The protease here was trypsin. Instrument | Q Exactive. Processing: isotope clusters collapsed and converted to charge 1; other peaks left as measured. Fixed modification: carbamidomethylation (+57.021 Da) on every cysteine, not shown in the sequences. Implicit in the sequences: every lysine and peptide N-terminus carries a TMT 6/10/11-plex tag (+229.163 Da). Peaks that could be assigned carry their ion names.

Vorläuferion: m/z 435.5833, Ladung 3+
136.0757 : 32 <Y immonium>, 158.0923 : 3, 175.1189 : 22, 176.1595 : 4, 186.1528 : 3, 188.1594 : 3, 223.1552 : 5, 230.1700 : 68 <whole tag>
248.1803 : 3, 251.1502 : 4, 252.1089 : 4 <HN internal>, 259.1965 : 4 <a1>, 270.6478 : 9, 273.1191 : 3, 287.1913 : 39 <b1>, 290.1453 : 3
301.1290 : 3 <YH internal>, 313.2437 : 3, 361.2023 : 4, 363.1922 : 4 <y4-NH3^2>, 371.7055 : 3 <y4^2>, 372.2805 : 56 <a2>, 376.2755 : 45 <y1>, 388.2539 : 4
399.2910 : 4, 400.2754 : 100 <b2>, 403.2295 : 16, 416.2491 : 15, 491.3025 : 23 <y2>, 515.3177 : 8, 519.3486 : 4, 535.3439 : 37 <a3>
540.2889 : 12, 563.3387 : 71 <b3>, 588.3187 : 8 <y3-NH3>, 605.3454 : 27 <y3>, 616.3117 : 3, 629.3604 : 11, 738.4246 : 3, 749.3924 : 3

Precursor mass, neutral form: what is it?
It comes to 1303.728 Da, via (m/z − 1.00728) × 3.

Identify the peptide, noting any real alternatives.
GIYHNDK, probability 99%

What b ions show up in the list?
b1, b2 and b3.

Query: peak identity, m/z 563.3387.
It is b3 at m/z 563.3387: the first 3 residues (GIY), charge 1+.

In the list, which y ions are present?
y1, y2, y3 and y4.

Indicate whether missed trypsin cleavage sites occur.
No site was missed.